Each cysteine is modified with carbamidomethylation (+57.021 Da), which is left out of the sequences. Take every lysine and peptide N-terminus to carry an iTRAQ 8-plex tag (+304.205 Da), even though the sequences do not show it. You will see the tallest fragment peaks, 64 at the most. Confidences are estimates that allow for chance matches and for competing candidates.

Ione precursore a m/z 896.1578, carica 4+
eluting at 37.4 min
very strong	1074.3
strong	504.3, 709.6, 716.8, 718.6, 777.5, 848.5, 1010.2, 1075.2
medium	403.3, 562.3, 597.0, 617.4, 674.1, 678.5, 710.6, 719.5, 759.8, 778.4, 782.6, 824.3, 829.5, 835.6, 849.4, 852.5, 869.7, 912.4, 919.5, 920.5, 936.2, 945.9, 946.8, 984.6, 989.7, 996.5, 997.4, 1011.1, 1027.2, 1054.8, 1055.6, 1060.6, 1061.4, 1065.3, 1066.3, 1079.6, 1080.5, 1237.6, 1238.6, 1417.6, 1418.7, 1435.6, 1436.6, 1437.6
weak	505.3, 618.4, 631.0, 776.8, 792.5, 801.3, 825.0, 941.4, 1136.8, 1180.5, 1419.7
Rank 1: AADAHVDAHYYEQNEQPTGTCAACITGGNR
Chance of being right: 99%
Also possible: none found
Formula: C141[13C]7H225N46[15N]O53S2; Theoretical neutral mass: 3580.6002 Da; Mass error: +0.5 ppm; Cleavages seen: 17 of 29; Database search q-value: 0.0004; Measured neutral mass: 3580.602 Da; Stretches of unproven order: A1-D3, A4-V6, Y11-E15, P17-T18, G27-R30
Assignments: {"403.3": "y4", "504.3": "y5", "505.3": "y5 13C", "562.3": "b3", "597.0": "b9^2", "617.4": "y6", "618.4": "y6 13C", "678.5": "b10^2", "716.8": "b16^3", "718.6": "y14^2", "777.5": "y7", "778.4": "y7 13C", "848.5": "y8", "849.4": "y8 13C", "869.7": "b6", "919.5": "y9", "920.5": "y9 13C", "936.2": "b23^3", "984.6": "b7", "1010.2": "b15^2", "1027.2": "b25^3", "1055.6": "b8", "1060.6": "b26^3", "1074.3": "b16^2", "1079.6": "y10", "1080.5": "y10 13C", "1180.5": "y11", "1237.6": "y12", "1238.6": "y12 13C", "1435.6": "y14", "1436.6": "y14 13C"}

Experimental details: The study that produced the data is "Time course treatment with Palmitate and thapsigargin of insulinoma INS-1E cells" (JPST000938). Sample source (organism): Rattus rattus. Conditions of this sample: material: INS-1E insulinoma cells; strain: INS-1E. Proteins were digested with trypsin. Precursors were fragmented using CID; instrument: LTQ Orbitrap Velos. Fragment m/z values are accurate only to about 0.5.